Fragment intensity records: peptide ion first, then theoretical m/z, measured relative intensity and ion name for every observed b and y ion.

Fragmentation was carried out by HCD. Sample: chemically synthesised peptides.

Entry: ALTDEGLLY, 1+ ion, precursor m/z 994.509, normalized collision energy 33
{185.128, 8} [b2];
{286.176, 22} [b3];
{295.165, 25} [y2];
{401.203, 64} [b4];
{530.246, 18} [b5];
{587.267, 100} [b6];
{700.351, 64} [b7];
{813.435, 10} [b8]

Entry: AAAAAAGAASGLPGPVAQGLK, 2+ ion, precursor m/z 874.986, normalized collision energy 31
{143.081, 4} [b2];
{147.113, 2} [y1];
{214.119, 17} [b3];
{285.156, 23} [b4];
{317.218, 4} [y3];
{356.193, 23} [b5];
{427.230, 8} [b6];
{445.277, 6} [y4];
{484.251, 21} [b7];
{516.314, 12} [y5];
{555.289, 19} [b8];
{626.326, 8} [b9];
{712.435, 8} [y7];
{713.358, 1} [b10];
{769.457, 5} [y8];
{770.379, 2} [b11];
{866.509, 100} [y9];
{883.463, 2} [b12];
{979.594, 5} [y10];
{1036.615, 14} [y11];
{1123.647, 19} [y12];
{1194.684, 16} [y13];
{1265.721, 5} [y14];
{1322.743, 17} [y15];
{1393.780, 8} [y16];
{1464.817, 3} [y17]

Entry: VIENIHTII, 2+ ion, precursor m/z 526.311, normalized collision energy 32
{132.102, 21} [y1];
{213.160, 87} [b2];
{245.186, 6} [y2];
{342.202, 6} [b3];
{346.234, 2} [y3];
{353.698, 5} [b6^2+];
{404.222, 12} [b7^2+];
{456.245, 6} [b4];
{460.764, 2} [b8^2+];
{476.777, 2} [y8^2+];
{483.293, 57} [y4];
{569.329, 3} [b5];
{596.377, 7} [y5];
{706.388, 8} [b6];
{710.420, 19} [y6];
{807.436, 18} [b7];
{839.462, 100} [y7];
{920.520, 4} [b8];
{952.546, 26} [y8]